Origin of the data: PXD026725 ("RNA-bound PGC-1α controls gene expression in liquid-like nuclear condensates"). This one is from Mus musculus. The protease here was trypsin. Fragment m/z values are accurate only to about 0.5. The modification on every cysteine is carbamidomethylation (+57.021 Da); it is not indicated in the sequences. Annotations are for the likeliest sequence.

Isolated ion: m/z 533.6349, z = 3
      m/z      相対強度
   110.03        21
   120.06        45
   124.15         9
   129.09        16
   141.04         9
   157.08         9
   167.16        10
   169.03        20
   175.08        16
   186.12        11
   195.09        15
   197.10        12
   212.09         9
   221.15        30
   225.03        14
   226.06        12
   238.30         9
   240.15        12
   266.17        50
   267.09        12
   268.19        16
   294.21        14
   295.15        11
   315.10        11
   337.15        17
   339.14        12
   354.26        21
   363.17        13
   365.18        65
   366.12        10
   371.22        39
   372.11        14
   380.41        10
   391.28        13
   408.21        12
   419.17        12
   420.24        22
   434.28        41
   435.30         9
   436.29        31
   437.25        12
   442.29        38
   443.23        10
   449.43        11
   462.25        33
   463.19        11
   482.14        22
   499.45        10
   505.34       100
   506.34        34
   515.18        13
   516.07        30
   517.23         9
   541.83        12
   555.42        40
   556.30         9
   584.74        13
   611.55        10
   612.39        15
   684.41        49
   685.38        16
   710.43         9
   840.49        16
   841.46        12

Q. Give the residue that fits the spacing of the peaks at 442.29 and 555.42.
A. The observed gap, 113.13, agrees with the residue mass of leucine or isoleucine (L/I), 113.08.

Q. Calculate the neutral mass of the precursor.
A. 1597.883 Da. Working: subtract the proton mass 1.00728 from the m/z, then multiply by 3.

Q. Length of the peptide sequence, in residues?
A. Length: 15 residues.

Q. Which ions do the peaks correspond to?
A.
175.08 → y1+ +R
371.22 → y3+ +PV
442.29 → y4+ +A
555.42 → y5+ +L
684.41 → y6+ +E
840.49 → y8+ +GV
315.10 → b3+ +QEG
612.39 → b6+ +LAL
380.41 → b7++ +F
157.08 → y1-H2O+
354.26 → y3-NH3+
240.15 → b2-H2O+
449.43 → b9-H2O++
120.06 → Imm-F
372.11 → y3+ M+1
443.23 → y4+ M+1
556.30 → y5+ M+1
685.38 → y6+ M+1

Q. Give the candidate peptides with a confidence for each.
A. QEGLALFGVELAPVR
Estimated probability: 99%

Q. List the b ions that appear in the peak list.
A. b3, b6 and b7.